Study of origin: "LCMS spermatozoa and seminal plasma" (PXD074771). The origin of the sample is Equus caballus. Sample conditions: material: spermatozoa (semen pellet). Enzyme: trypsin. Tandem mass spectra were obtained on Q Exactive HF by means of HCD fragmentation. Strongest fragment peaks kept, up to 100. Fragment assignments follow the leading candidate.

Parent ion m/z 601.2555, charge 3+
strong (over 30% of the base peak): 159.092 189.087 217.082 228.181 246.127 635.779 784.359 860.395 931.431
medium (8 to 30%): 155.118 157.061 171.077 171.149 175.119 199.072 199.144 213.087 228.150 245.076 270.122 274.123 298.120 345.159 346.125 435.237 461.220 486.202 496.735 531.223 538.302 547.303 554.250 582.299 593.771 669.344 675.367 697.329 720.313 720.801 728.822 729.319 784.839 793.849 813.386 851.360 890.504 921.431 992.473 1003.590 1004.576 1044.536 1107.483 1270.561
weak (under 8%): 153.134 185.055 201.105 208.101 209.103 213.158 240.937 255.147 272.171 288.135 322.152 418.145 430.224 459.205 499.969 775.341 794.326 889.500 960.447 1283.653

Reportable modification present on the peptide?
Negative.

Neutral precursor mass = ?
Neutral mass: 1800.745 Da; formula: (m/z − 1.00728) × 3.

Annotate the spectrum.
784.36 = y6, 217.08 = b2, 635.78 = y10++, 159.09 = imm. W, 189.09 = a2, 921.43 = y7, 175.12 = y1, 554.25 = y9++, 461.22 = y7++, 669.34 = y5, 1107.48 = y9, 346.13 = b3, 784.84 = y12-NH3++, 496.74 = y8++, 720.31 = y11-NH3++, 992.47 = y8, 538.30 = y4, 729.32 = y11++ M+1, 1270.56 = y10, 728.82 = y11++, 199.07 = b2-H2O

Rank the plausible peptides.
TDEWYDAHDMSIYR
ID confidence: firm, 99%